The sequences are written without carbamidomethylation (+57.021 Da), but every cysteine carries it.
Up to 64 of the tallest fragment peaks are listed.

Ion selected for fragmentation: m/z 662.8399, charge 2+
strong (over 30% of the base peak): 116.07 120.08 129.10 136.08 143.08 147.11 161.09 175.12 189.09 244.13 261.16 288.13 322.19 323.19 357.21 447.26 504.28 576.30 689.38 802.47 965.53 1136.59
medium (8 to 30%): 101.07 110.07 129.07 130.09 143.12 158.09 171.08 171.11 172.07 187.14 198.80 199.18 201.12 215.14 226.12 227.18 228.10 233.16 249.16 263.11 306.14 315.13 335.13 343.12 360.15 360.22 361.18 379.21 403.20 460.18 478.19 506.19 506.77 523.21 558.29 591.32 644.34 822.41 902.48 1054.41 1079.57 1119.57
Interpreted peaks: 147.11: y1 | 261.16: y2 | 360.22: y3 | 447.26: y4 | 576.30: y5 | 689.38: y6 | 802.47: y7 | 965.53: y8 | 1079.57: y9 | 1136.59: y10 | 189.09: b2 | 360.15: b4 | 523.21: b5 | 129.10: y1-H2O | 130.09: y1-NH3 | 244.13: y2-NH3 | 558.29: y5-H2O | 1119.57: y10-NH3 | 171.08: b2-H2O | 228.10: b3-H2O | 343.12: b4-NH3 | 506.19: b5-NH3 | 161.09: a2 | 172.07: internal GN | 199.18: internal LL-CO | 227.18: internal LL | 335.13: internal GNY | 504.28: internal NYLL | 136.08: immonium Y
Proposed sequence: STGNYLLESVNK - very high
PTMs: none
Chemical formula: C57H93N15O21
Calculated monoisotopic mass: 1323.6670 Da
Explained intensity: 54%
Backbone bonds with an ion: 10 of 11
Protein: Plasminogen activator inhibitor 2 (SERPINB2, P05120)
Organism: Homo sapiens
Precursor neutral mass: 1323.665 Da

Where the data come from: Origin (species): Homo sapiens. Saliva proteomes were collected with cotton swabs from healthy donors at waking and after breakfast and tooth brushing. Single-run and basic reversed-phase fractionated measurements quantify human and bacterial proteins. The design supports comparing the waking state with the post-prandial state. Experimental condition: material: saliva; clinical group: healthy; fraction: 4. Fragment ions were generated by HCD.